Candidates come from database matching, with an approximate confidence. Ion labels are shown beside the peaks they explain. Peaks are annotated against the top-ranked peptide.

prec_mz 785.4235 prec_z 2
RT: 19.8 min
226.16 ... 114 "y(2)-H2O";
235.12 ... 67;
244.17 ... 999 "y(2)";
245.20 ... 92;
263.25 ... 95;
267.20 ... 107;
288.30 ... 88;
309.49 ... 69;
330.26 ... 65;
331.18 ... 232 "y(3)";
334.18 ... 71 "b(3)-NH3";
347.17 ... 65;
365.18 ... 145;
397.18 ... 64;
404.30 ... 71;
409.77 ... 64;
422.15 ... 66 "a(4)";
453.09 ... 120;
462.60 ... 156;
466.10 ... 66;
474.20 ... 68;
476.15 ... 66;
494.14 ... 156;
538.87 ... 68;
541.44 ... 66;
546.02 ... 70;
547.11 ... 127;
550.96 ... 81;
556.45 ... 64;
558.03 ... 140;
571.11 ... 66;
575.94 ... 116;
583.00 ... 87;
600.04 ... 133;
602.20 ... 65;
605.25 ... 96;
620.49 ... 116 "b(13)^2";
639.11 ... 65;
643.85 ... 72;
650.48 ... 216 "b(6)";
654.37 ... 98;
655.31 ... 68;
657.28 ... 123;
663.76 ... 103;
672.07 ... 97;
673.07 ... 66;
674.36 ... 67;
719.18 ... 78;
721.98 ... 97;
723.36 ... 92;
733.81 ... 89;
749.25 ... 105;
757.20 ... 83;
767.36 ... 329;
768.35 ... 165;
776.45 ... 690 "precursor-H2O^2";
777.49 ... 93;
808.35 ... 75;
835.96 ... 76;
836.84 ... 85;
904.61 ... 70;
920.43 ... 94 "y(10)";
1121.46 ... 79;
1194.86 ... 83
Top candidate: RGHVTVSVSTSGASPK
Match confidence: very high, 99%
Modified residues: none
Calculated mass: 1568.8271 Da
Error: +3.4 ppm
Share of listed intensity explained: 33%
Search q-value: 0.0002
Taxon: Bacillus subtilis
Precursor neutral mass: 1568.832 Da

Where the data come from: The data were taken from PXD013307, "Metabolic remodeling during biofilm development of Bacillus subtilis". Species of origin: Bacillus subtilis subsp. subtilis NCIB 3610 = ATCC 6051 = DSM 10. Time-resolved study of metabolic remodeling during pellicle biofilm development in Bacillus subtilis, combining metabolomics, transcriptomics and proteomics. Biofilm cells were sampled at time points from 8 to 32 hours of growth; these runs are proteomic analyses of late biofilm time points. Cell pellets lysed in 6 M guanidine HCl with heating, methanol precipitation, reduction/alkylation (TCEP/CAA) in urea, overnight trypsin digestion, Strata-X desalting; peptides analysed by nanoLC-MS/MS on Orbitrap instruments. The digesting enzyme was trypsin. The peptide ions were fragmented by HCD. Fragments were measured at unit resolution, so match them within 0.5 m/z.